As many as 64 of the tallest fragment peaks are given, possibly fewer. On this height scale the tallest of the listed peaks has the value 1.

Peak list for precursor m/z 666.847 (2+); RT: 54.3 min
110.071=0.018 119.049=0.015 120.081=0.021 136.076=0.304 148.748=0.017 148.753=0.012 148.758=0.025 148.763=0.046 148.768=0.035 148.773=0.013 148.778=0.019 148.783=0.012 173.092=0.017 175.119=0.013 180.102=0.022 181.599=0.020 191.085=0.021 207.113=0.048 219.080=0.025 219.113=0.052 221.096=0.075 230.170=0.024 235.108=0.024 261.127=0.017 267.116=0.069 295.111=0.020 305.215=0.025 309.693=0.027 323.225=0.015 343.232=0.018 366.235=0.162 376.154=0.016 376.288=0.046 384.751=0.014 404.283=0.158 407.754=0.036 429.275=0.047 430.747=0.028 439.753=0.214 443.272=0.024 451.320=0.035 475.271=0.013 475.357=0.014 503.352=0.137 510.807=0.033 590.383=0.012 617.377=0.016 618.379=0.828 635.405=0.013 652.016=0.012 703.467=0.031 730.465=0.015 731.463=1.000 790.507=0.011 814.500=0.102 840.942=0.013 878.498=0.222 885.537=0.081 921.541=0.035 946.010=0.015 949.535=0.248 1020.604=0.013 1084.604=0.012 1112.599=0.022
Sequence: (tmtpro)-VVDLM(ox)AYMA (confidence 99%)
Theoretical neutral mass: 1331.6790 Da | Intensity explained: 76% | Bonds covered: 7 of 8 | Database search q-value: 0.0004 | Stretches of unproven order: M8-A9
What each peak is: 221.096 y(2); 404.283 b(1); 503.352 b(2); 618.379 b(3); 731.463 b(4); 878.498 b(5); 949.535 b(6); 1112.599 b(7); 814.500 b(5)-CH4SO; 885.537 b(6)-CH4SO; 376.288 a(1); 475.357 a(2); 590.383 a(3); 703.467 a(4); 921.541 a(6); 1084.604 a(7); 191.085 int(M(ox)A-CO); 207.113 int(AY-CO); 219.080 int(M(ox)A); 235.108 int(AY); 261.127 int(LM(ox)); 267.116 int(YM-CO); 295.111 int(YM); 376.154 int(DLM(ox)); 136.076 immonium Y; 305.215 cleaved tag

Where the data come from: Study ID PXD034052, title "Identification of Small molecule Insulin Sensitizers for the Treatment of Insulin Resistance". The sample derives from Mus musculus. The sample: multiplex: pooled TMTpro-16plex channels of mixed experimental conditions. The enzyme used for digestion was trypsin. Tandem mass spectra were obtained on Orbitrap Eclipse by means of HCD fragmentation.